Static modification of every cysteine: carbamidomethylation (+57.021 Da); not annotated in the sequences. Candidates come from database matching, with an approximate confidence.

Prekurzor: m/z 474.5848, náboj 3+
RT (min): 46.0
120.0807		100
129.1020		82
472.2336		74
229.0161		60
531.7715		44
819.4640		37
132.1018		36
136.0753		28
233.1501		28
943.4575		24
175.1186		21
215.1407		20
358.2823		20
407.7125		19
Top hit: KRTNAENEFVTI (90%)
Modified residues: none | Molecular formula: C61H100N18O21 | Matched intensity: 51% | Cleavages seen: 4 of 11 | Measured neutral mass: 1420.733 Da | Order not fixed by the main ion series: K1-N7, F9-V10
Peak identities: {"y1": 132.10, "y2": 233.15, "b7^2": 407.71, "b8": 943.46, "b8^2": 472.23, "y2-H2O": 215.14, "Imm-F": 120.08}

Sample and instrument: The sample is from Homo sapiens. Sample conditions: material: frontal cortex; clinical group: Alzheimer's disease. The sample was digested using Lys-N. Mass spectrometer: Orbitrap Eclipse. Fragmentation method: HCD.